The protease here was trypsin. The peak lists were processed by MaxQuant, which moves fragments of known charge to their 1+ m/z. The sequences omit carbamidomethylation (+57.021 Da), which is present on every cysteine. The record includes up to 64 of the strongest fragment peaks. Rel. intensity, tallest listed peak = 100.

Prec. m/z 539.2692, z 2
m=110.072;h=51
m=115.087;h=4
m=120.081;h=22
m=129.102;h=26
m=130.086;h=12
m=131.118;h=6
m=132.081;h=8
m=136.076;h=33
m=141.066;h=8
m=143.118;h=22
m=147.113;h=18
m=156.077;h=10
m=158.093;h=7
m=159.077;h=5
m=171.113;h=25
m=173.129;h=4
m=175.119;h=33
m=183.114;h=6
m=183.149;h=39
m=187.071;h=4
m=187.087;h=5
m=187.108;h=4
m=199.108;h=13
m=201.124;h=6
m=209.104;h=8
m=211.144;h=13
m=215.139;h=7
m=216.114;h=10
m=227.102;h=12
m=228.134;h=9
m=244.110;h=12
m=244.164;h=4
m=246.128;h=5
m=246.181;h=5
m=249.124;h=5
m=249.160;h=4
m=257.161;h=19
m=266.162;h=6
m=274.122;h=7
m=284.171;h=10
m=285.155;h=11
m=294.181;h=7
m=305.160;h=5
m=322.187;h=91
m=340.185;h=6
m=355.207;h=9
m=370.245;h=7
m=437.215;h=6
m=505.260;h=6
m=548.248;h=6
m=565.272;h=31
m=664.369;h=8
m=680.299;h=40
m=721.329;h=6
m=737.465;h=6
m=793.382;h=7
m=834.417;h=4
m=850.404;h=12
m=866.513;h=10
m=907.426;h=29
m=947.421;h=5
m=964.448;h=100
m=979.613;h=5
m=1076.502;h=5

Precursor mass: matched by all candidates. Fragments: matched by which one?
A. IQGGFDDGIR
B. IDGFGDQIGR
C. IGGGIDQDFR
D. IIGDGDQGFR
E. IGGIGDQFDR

Which one? C, IGGGIDQDFR. The b and y ions that match come to 2 for A, 2 for B, 12 for C, 3 for D and 9 for E.

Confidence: near certain
Assignments:
175.119,y1
322.187,y2
437.215,y3
565.272,y4
680.299,y5
793.382,y6
850.404,y7
907.426,y8
964.448,y9
171.113,b2
228.134,b3
285.155,b4
158.093,y1-NH3
305.160,y2-NH3
548.248,y4-NH3
947.421,y9-NH3
143.118,a2
257.161,a4
120.081,Imm-F